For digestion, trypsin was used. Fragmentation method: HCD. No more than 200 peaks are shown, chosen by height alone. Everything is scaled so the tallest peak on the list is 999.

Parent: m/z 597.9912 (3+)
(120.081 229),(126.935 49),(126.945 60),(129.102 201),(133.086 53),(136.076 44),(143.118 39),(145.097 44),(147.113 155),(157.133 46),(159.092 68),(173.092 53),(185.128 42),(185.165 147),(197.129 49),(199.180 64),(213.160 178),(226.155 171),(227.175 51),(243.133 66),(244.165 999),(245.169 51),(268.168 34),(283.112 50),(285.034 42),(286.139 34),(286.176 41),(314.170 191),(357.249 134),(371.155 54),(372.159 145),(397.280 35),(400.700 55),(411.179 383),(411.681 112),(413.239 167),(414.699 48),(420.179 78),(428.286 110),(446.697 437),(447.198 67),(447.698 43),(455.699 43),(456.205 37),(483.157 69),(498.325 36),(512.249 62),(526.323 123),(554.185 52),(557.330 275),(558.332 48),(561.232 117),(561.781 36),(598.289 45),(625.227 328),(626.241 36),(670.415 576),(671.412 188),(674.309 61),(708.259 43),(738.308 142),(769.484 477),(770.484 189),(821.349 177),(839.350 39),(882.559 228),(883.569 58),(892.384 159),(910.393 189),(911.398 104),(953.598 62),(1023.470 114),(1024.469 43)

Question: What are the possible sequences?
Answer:
1. M(ox)YGDAALTALVLEALPK (confidence 99%)

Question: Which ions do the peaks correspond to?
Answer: 129.102 [y(1)-H2O], 136.076 [imm. Y], 145.097 [internal TA-CO], 147.113 [y(1)], 157.133 [internal AL-CO], 173.092 [internal TA], 185.128 [internal AL], 185.165 [internal LV-CO], 213.160 [internal LV], 226.155 [y(2)-H2O], 243.133 [internal LE], 244.165 [y(2)], 245.169 [y(2) M+1], 283.112 [a(2)], 286.176 [internal ALT], 314.170 [internal LEA], 357.249 [y(3)], 397.280 [internal ALVL], 413.239 [internal VLEA], 428.286 [y(4)], 483.157 [b(4)], 554.185 [b(5)], 557.330 [y(5)], 558.332 [y(5) M+1], 561.232 [b(6)-CH4SO], 625.227 [b(6)], 670.415 [y(6)], 674.309 [b(7)-CH4SO], 738.308 [b(7)], 769.484 [y(7)], 770.484 [y(7) M+1], 821.349 [b(8)-H2O], 839.350 [b(8)], 882.559 [y(8)], 883.569 [y(8) M+1], 892.384 [b(9)-H2O], 910.393 [b(9)], 911.398 [b(9) M+1], 953.598 [y(9)], 1023.470 [b(10)], 1024.469 [b(10) M+1]

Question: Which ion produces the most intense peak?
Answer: You are looking at y(2) at m/z 244.165, which corresponds to the last 2 residues (PK), charge 1+.